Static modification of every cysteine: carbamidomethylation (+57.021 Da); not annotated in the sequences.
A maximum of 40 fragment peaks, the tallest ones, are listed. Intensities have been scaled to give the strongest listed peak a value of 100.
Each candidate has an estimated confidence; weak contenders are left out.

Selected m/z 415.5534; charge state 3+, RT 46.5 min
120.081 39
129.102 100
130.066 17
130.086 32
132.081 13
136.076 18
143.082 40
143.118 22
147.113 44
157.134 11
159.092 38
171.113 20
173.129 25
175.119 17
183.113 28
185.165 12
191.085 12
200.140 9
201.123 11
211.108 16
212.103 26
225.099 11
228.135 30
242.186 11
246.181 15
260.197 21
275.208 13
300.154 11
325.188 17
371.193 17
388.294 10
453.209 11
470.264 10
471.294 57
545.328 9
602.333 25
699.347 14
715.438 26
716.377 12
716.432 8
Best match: SMHSLDWLKK
Conf.: uncertain, 45%
Could also be: SMHSLDWIKK [uncertain, 45%]
I/L variants: identical fragment masses.
Measured neutral mass: 1243.638 Da
What each peak is (first sequence): y1-H2O 129.102, y1-NH3 130.086, y1 147.113, immonium W 159.092, a2 191.085, y2 275.208, y3 388.294

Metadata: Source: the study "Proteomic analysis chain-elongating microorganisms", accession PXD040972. Conditions of this sample: organism: Clostridium kluyveri-dominated enrichment culture; material: cell pellet; medium: mineral medium. The peptides come from proteins digested with trypsin. How were the spectra acquired? On Q Exactive, using HCD.